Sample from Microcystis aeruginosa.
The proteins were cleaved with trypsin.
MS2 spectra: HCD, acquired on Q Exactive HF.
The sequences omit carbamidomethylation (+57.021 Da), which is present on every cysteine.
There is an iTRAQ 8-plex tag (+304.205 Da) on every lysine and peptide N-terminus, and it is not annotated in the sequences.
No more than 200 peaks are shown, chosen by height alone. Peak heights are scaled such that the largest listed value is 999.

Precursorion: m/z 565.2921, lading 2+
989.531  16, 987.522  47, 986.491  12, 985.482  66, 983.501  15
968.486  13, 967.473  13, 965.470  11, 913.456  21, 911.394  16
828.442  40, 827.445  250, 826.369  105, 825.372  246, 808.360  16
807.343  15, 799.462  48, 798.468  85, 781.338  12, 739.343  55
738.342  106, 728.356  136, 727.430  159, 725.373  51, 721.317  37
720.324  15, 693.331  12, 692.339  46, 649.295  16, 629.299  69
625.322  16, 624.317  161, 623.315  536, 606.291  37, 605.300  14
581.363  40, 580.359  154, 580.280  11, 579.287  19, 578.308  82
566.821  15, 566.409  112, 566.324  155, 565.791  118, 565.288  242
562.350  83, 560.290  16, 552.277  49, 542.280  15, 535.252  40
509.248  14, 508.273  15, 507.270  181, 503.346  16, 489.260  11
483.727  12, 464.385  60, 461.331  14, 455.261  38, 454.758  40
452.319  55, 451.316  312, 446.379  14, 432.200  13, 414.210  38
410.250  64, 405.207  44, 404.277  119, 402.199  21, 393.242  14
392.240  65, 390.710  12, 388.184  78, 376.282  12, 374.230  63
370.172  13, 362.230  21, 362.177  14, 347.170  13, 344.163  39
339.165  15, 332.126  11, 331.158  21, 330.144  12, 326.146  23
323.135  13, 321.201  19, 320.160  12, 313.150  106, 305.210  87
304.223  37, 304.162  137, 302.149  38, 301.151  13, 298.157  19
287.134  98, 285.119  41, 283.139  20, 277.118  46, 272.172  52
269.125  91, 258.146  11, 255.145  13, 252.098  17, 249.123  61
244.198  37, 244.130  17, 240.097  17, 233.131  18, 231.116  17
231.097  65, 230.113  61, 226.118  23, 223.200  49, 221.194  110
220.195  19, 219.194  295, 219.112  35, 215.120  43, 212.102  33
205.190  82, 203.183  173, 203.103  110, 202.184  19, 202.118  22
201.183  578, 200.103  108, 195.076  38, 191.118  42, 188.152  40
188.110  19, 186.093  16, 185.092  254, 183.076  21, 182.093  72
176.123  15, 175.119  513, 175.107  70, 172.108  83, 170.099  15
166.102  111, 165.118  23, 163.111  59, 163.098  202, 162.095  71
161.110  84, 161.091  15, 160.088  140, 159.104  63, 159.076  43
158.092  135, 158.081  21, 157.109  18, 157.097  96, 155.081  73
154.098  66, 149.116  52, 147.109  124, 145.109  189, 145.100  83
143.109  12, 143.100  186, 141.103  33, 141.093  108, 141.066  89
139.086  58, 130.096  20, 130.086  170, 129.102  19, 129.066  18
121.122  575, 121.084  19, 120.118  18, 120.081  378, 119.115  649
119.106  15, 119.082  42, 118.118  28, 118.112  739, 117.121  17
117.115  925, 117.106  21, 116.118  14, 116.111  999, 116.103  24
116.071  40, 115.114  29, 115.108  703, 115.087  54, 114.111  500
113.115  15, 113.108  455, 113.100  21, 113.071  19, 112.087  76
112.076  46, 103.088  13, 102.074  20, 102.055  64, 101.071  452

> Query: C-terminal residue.
Residue: arginine (R).

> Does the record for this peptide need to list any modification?
Yes, modified as follows: deamidation on N2.

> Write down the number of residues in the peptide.
A total of 7 residues.

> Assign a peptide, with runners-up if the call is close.
#1 SN(deam)AFTER (confidence 99%)

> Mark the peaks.
175.119 (y1), 304.162 (y2), 405.207 (y3), 552.277 (y4), 623.315 (y5), 738.342 (y6), 392.240 (b1), 507.270 (b2), 578.308 (b3), 725.373 (b4), 157.109 (y1-H2O), 158.092 (y1-NH3), 287.134 (y2-NH3), 388.184 (y3-NH3), 535.252 (y4-NH3), 605.300 (y5-H2O), 606.291 (y5-NH3), 720.324 (y6-H2O), 721.317 (y6-NH3), 489.260 (b2-H2O), 560.290 (b3-H2O), 302.149 (internal-AFT-H2O), 320.160 (internal-AFT), 102.055 (immonium E), 112.087 (immonium R-NH3), 305.210 (tag ion), 113.108 (tag reporter), 113.115 (tag reporter), 114.111 (tag reporter), 115.108 (tag reporter), 115.114 (tag reporter), 116.103 (tag reporter), 116.111 (tag reporter), 116.118 (tag reporter), 117.106 (tag reporter), 117.115 (tag reporter), 117.121 (tag reporter), 118.112 (tag reporter), 118.118 (tag reporter), 119.106 (tag reporter), 119.115 (tag reporter), 120.118 (tag reporter), 121.122 (tag reporter), 176.123 (y1+i), 393.242 (b1+i), 508.273 (b2+i), 624.317 (y5+i), 625.322 (y5+2i), 739.343 (y6+i)

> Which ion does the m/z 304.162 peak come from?
The annotation at m/z 304.162 is y2, which stands for the last 2 residues (ER), charge 1+.

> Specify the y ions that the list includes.
y1, y2, y3, y4, y5 and y6.

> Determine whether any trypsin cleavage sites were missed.
Zero missed sites.

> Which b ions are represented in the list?
b1, b2, b3 and b4.